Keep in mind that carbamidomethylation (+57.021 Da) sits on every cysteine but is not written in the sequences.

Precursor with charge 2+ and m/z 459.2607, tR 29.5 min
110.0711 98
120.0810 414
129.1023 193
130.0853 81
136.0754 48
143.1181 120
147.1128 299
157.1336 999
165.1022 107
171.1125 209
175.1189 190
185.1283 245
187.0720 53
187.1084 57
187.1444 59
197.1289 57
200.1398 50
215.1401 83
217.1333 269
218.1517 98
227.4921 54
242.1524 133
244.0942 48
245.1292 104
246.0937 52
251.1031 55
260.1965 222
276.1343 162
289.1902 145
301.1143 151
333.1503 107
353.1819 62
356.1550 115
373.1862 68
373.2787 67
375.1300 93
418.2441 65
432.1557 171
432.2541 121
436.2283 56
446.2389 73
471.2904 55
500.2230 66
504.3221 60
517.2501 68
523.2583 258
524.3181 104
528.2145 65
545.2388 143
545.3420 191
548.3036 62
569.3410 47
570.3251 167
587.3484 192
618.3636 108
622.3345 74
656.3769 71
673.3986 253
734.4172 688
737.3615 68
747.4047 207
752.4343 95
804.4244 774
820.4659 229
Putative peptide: LGENMILK (near certain, 99%)
Modifications: none; Elemental formula: C40H72N10O12S; Theoretical neutral mass: 916.5052 Da; Precursor mass error: +1.8 ppm; Explained intensity: 30%; Bond coverage: 7 of 7; Protein match: Elongation factor Ts, mitochondrial (TSFM, P43896); Neutral mass: 916.507 Da; Order not fixed by the main ion series: none
Peaks accounted for: y7 804.4244, y1 147.1128, y2 260.1965, b2 171.1125, y6 747.4047, y1-H2O 129.1023, int GENM 432.1557, int GEN 301.1143, b5 545.2388, a2 143.1181, y5 618.3636, int ENM 375.1300, y1-NH3 130.0853, y3 373.2787, b5-NH3 528.2145, y4 504.3221

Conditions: Sample origin: Bos taurus. Protease for the digest: trypsin. Instrument and fragmentation method: Q Exactive HF, HCD.